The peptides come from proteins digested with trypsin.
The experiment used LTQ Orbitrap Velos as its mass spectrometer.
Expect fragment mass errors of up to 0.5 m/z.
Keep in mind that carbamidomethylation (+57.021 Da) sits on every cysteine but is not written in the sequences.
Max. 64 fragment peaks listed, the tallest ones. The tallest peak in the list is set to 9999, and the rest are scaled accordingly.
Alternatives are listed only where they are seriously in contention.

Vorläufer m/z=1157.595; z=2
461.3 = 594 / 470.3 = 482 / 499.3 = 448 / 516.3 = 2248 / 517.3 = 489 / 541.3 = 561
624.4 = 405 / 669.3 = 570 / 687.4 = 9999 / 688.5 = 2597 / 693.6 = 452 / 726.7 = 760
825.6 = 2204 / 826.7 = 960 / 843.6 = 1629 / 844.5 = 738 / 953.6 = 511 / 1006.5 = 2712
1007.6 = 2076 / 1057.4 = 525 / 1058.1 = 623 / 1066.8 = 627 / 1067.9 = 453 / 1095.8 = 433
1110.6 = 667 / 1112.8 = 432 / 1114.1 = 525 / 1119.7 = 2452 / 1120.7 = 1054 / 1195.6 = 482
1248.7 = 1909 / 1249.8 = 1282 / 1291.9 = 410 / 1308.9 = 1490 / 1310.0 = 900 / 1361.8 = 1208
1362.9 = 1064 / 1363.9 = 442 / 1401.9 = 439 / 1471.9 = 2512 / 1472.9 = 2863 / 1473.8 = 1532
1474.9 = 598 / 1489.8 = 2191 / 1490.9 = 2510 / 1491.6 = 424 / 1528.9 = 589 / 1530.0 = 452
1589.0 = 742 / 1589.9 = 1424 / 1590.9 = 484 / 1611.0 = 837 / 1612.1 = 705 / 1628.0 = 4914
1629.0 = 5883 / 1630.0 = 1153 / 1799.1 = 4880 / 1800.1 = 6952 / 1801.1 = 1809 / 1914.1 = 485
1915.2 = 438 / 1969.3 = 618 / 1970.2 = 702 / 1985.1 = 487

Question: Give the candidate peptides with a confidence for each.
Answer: SNKADPLVQLEIYGVPEDQAK
Confidence: 0.99

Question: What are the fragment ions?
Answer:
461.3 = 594 y4 / 470.3 = 482 ? / 499.3 = 448 b5-17 / 516.3 = 2248 b5 / 517.3 = 489 b5 isotope / 541.3 = 561 ?
624.4 = 405 ? / 669.3 = 570 y6-18 / 687.4 = 9999 y6 / 688.5 = 2597 y6 isotope / 693.6 = 452 ? / 726.7 = 760 ?
825.6 = 2204 b8 / 826.7 = 960 b8 isotope / 843.6 = 1629 y8 / 844.5 = 738 y8 isotope / 953.6 = 511 b9 / 1006.5 = 2712 y9
1007.6 = 2076 y9 isotope / 1057.4 = 525 y19(2+) / 1058.1 = 623 ? / 1066.8 = 627 b10 / 1067.9 = 453 b10 isotope / 1095.8 = 433 ?
1110.6 = 667 ? / 1112.8 = 432 ? / 1114.1 = 525 y20(2+) / 1119.7 = 2452 y10 / 1120.7 = 1054 y10 isotope / 1195.6 = 482 ?
1248.7 = 1909 y11 / 1249.8 = 1282 y11 isotope / 1291.9 = 410 b12-17 / 1308.9 = 1490 b12 / 1310.0 = 900 b12 isotope / 1361.8 = 1208 y12
1362.9 = 1064 y12 isotope / 1363.9 = 442 ? / 1401.9 = 439 ? / 1471.9 = 2512 b13 / 1472.9 = 2863 y13-17 / 1473.8 = 1532 y13-17 isotope
1474.9 = 598 ? / 1489.8 = 2191 y13 / 1490.9 = 2510 y13 isotope / 1491.6 = 424 ? / 1528.9 = 589 b14 / 1530.0 = 452 b14 isotope
1589.0 = 742 y14 / 1589.9 = 1424 ? / 1590.9 = 484 ? / 1611.0 = 837 b15-17 / 1612.1 = 705 b15-17 isotope / 1628.0 = 4914 b15
1629.0 = 5883 b15 isotope / 1630.0 = 1153 ? / 1799.1 = 4880 y16 / 1800.1 = 6952 ? / 1801.1 = 1809 ? / 1914.1 = 485 y17
1915.2 = 438 y17 isotope / 1969.3 = 618 b18 / 1970.2 = 702 b18 isotope / 1985.1 = 487 y18

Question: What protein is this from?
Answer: 1-phosphatidylinositol 4,5-bisphosphate phosphodiesterase zeta-1 (PLCZ1, Q2VRL0), residues 531 to 551.

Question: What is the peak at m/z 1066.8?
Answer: Peak at m/z 1066.8, assigned b10: the first 10 residues (SNKADPLVQL), charge 1+.

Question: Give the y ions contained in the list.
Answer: y4, y6, y8, y9, y10, y11, y12, y13, y14, y16, y17, y18, y19 and y20.